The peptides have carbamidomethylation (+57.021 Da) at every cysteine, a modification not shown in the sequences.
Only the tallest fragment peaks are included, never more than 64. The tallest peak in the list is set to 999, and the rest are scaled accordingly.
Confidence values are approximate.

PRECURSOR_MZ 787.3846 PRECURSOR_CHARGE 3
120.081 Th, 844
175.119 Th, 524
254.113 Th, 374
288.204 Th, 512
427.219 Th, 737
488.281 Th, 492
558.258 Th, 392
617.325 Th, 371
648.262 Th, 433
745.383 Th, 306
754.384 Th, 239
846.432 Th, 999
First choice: PTLDMPVPSSFNDITQEAELR
Chance of being right: 90%
Chemical formula: C102H162N26O36S; Calculated monoisotopic mass: 2359.1366 Da; Error: -1.9 ppm; Bond coverage: 9 of 20; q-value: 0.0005; Protein: Beta-glucuronidase (Gusb, P06760); Species: Rattus norvegicus; Observed mass: 2359.132 Da; Peptide ends: one end was not made by the enzyme
Matched peaks: 175.119 y1+ +R | 288.204 y2+ +L | 488.281 y4+ +AE | 617.325 y5+ +E | 745.383 y6+ +Q | 846.432 y7+ +T | 427.219 b4+ | 558.258 b5+ +M | 754.384 b7+ +PV | 648.262 int(PSSFND) | 120.081 F immonium

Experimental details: Sample species: Rattus norvegicus. The study defines the protein composition of scent marks deposited by female rats and compares it with voided urine and clitoral gland extracts to identify the tissue origin of scent proteins. Samples come from Brown Norway and Wistar Han laboratory females and from wild-caught females, and were analysed by label-free quantitative proteomics. Experimental condition: method: nanoLC-MS/MS, data-dependent acquisition, label-free. Digestion of the proteins employed trypsin.